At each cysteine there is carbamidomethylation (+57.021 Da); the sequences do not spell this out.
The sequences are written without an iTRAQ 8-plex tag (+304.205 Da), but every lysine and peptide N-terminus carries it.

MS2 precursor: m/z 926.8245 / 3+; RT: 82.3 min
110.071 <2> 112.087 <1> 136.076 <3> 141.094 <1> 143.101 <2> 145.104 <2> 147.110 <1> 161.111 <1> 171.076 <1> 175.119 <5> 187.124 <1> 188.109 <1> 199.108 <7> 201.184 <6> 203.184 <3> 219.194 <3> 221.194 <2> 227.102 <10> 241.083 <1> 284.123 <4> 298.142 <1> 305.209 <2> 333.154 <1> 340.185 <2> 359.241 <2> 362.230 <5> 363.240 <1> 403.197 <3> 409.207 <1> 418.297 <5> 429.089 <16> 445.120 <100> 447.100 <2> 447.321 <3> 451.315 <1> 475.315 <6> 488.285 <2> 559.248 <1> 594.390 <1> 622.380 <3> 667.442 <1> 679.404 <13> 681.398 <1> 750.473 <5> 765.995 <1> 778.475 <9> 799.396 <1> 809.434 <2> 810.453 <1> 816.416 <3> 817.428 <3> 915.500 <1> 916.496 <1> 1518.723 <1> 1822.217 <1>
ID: GLFGVPELSTPEGFQVAQEEALR (90%)
Mods: only the fixed ones
Elemental formula: C118[13C]7H196N31[15N]O39
Calculated mass: 2777.4543 Da
Explained intensity: 29%
Protein match: Mitochondrial intermediate peptidase (Mipep, Q01992)
Observed mass: 2777.452 Da
Fragment annotation:
b4+ 679.404
b5+ 778.475
b2+ 475.315
y1+ 175.119
b1+ 362.230
a5+ 750.473
int. PEG 284.123
b3+ 622.380
a2+ 447.321
y7+ iso1 817.428
y7+ 816.416
y4+ 488.285
int. PEL 340.185
cleaved tag 305.209
y3+ 359.241
y8+ iso1 916.496
int. GFQ 333.154
y8+ 915.500
a3+ 594.390
immonium R-NH3 112.087
b1+ iso1 363.240
y7-NH3+ 799.396
int. PEGFQ 559.248

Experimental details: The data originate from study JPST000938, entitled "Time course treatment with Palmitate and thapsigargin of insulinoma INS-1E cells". Sample source (organism): Rattus rattus. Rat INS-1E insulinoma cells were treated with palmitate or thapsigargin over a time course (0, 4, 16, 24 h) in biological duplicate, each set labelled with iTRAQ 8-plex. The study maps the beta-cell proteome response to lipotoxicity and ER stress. Sample conditions: material: INS-1E insulinoma cells; strain: INS-1E. For digestion, trypsin was used. The mass spectrometer used was LTQ Orbitrap Velos, with HCD as the fragmentation method.